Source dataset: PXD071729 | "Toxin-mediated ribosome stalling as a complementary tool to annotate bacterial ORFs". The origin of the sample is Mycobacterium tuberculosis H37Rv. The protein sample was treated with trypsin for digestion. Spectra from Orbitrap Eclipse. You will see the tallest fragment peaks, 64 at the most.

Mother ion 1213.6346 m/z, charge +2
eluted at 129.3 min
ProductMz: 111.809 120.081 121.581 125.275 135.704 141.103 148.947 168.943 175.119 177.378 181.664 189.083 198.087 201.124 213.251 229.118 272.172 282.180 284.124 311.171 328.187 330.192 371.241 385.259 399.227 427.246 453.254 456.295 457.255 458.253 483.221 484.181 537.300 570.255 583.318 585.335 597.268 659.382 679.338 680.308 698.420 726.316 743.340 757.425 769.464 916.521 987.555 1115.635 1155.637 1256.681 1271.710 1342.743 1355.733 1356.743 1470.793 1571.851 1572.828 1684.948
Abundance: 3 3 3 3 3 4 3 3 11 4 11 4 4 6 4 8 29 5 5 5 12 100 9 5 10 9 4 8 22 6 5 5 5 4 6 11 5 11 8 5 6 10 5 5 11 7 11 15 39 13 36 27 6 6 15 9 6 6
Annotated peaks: 175.119 = y1+ +R, 1155.637 = y10+, 1256.681 = y11+ +T, 1355.733 = y12+ +V, 1470.793 = y13+ +D, 229.118 = b2+ +EV, 328.187 = b3+ +V, 399.227 = b4+ +A, 537.300 = b6-H2O+, 201.124 = a2+, 284.124 = PGE internal, 1356.743 = y12+ isotope
Sequence: EVVAVGASGWDVTPGELEQTLLR (good)
PTMs: none | Elemental formula: C107H172N28O36 | Calculated mass: 2425.2489 Da | Precursor mass error: +2.4 ppm | Bonds covered: 8 of 22 | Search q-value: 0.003
Likely co-fragmented peptide: NADNSIGALTQAGVQAFALEAIPR/2 at m/z 1214.14, with 272.172 = y2+, 385.259 = y3+, 456.295 = y4+, 585.335 = y5+, 698.420 = y6+, 916.521 = y8+, 1271.710 = y12+, 1342.743 = y13+, 1571.851 = y15+, 1684.948 = y16+